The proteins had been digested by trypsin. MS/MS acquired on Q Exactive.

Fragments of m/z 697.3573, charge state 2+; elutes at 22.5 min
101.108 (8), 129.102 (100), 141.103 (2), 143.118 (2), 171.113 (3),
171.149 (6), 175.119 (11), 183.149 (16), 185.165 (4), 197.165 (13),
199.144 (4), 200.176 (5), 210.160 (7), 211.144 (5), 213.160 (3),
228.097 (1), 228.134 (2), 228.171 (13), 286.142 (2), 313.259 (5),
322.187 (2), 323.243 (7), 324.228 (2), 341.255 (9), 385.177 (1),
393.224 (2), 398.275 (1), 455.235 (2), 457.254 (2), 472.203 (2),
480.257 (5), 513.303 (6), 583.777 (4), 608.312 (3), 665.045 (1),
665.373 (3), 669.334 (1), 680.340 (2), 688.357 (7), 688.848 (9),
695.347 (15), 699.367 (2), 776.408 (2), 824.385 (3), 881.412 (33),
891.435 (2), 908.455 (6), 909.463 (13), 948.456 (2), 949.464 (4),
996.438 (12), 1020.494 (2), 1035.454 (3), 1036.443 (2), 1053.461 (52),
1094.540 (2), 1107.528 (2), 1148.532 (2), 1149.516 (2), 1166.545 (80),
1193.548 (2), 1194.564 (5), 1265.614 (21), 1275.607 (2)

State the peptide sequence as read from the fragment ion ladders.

The precursor sits at m/z 697.3573 with charge 2+, so the neutral mass is 1392.700 Da.

From a start of water plus a proton (19.018), the y ions read from the C-terminal end:
y1 175.119: +156.101 = R
y2 322.187: +147.068 = F
y3 393.224: +71.037 = A
y4 480.257: +87.033 = S
y5 608.312: +128.055 = Q
y6 695.347: +87.035 = S
y7 824.385: +129.038 = E
y8 881.412: +57.027 = G
y9 996.438: +115.026 = D
y10 1053.461: +57.023 = G
y11 1166.545: +113.084 = L/I
y12 1265.614: +99.069 = V
Delta (MH+ - last y): 128.09 = K

Stepping through the b ions from the N-terminus, beginning from a proton (1.007):
b2 228.171: +227.164 = a mass that would fit K + V
b3 341.255: +113.084 = L/I
b4 398.275: +57.020 = G
b5 513.303: +115.028 = D
b? 699.367: +186.064 = a mass that would fit W, or A + D, or E + G

Assigned peptide KVLGDGESQSAFR, theoretical mass 1392.700 Da. These steps cannot tell L from I.

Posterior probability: 0.99
What each peak is: a1 = 101.11; y1 = 175.12; internal-VL-CO = 185.17; a2 = 200.18; b2-H2O = 210.16; b2-NH3 = 211.14; internal-VL = 213.16; b2 = 228.17; internal-LGD = 286.14; a3 = 313.26; y2 = 322.19; b3-H2O = 323.24; b3-NH3 = 324.23; b3 = 341.26; y3 = 393.22; b4 = 398.28; y4 = 480.26; b5 = 513.30; y11(2+) = 583.78; y5 = 608.31; parent-H2O(2+) = 688.36; parent-NH3(2+) = 688.85; y6 = 695.35; b7 = 699.37; y7 = 824.39; y8 = 881.41; y9 = 996.44; y10-H2O = 1035.45; y10 = 1053.46; y11-H2O = 1148.53; y11-NH3 = 1149.52; y11 = 1166.55; y12 = 1265.61
Probably mixed in: AVGAGGAPAAPDAGGPR (2+), giving b2 = 171.11; b3 = 228.13; y5 = 457.25; y7 = 669.33; y10 = 908.46